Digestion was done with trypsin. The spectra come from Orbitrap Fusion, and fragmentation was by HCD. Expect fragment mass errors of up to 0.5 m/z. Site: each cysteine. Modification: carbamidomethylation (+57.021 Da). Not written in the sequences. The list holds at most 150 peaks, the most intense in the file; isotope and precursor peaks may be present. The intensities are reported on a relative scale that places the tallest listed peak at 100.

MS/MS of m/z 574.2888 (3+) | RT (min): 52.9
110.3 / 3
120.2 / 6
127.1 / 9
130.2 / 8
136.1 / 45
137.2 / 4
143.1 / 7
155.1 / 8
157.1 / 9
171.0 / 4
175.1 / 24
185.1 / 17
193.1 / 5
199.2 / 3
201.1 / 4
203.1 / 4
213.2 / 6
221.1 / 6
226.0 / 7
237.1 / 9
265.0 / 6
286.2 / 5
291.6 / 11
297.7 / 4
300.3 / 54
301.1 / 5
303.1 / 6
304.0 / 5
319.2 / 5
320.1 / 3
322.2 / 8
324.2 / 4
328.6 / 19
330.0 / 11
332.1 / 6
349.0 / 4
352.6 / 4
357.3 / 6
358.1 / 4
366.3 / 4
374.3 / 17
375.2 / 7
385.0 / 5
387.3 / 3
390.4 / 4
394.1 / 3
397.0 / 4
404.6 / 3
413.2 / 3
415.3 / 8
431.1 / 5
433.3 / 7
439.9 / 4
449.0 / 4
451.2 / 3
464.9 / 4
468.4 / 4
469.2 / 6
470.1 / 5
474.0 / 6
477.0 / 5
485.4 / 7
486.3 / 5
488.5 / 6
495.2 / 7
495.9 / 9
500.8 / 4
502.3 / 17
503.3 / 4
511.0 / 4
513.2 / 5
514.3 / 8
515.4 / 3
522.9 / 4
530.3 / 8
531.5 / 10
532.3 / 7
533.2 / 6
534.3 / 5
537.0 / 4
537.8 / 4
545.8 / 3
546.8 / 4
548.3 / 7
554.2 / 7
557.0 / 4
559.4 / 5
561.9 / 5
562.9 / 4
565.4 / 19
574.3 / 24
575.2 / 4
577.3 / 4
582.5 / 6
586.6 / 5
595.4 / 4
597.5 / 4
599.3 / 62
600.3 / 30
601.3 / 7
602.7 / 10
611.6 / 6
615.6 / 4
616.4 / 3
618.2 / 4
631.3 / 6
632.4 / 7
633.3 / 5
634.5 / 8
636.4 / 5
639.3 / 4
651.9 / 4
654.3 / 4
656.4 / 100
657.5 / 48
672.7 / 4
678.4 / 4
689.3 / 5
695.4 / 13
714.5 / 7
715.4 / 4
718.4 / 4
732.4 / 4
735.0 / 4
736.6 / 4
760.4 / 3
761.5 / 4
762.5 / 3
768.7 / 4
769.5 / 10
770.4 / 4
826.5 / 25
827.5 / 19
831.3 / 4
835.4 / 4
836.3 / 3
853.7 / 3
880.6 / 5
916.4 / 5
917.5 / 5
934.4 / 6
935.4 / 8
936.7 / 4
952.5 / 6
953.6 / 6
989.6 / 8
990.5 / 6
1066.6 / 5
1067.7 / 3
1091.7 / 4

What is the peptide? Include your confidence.
TTDDVVTYGLGPQAQR
Certainty: 99%
Alternatives: none close

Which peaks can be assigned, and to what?
Y immonium = 136.1, y(1)-18 = 157.1, y(1) = 175.1, b(2)-18 = 185.1, b(2) = 203.1, y(5)(2+) = 300.3, y(6)(2+) = 328.6, y(3) = 374.3, b(4)-18 = 415.3, b(4) = 433.3, y(4) = 502.3, y(4) M+1 = 503.3, y(5) = 599.3, y(5) M+1 = 600.3, b(6) = 631.3, y(6) = 656.4, y(6) M+1 = 657.5, b(7) = 732.4, y(7) = 769.5, y(7) M+1 = 770.4, y(8) = 826.5, b(9) = 952.5, y(9) = 989.6, y(9) M+1 = 990.5

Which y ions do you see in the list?
y1, y3, y4, y5, y6, y7, y8 and y9.

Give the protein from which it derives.
Dehydrogenase (BK022_18175, A0A1S1P2Q2), residues 39 to 54 (shared; other genes: 1).

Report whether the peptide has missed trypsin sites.
Count: 0.

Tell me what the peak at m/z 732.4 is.
It is b(7) at m/z 732.4: the first 7 residues (TTDDVVT), charge 1+.